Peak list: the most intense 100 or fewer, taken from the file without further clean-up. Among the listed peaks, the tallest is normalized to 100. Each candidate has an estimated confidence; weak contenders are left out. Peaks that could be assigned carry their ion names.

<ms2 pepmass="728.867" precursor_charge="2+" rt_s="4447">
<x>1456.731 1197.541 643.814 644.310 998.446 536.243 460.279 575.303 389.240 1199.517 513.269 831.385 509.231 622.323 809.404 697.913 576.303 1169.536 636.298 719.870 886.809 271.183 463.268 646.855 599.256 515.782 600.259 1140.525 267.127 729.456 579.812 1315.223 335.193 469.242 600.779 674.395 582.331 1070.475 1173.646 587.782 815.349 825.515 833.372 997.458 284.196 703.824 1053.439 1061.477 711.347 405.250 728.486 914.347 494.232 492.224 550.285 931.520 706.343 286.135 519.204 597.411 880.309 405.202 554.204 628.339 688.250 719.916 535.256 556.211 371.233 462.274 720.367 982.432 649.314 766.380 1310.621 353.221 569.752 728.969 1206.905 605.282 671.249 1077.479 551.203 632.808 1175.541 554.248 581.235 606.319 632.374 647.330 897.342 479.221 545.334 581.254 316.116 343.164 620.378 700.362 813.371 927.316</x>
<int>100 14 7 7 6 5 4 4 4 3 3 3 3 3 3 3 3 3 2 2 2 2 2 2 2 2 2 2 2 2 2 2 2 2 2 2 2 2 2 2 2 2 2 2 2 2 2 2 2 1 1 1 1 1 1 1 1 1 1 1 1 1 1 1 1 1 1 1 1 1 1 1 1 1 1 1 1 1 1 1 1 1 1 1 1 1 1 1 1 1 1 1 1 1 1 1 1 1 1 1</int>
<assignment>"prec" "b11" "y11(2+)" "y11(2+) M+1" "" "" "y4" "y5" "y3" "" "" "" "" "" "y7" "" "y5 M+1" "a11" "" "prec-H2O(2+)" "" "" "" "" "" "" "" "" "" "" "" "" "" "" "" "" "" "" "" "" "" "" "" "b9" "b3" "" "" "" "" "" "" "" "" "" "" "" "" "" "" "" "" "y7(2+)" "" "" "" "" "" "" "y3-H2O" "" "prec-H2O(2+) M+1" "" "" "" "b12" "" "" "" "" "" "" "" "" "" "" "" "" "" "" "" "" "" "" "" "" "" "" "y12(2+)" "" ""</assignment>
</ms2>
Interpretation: GLLNDIYADAEIK plus a sodium ion in place of a proton (+21.982 Da), site not determined - 90%
Measured neutral mass: 1455.719 Da

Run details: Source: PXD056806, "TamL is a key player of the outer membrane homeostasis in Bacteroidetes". This one is from Flavobacterium johnsoniae. Conditions of this sample: medium: CYE medium. The proteins were cleaved with trypsin. The experiment used timsTOF Pro as its mass spectrometer.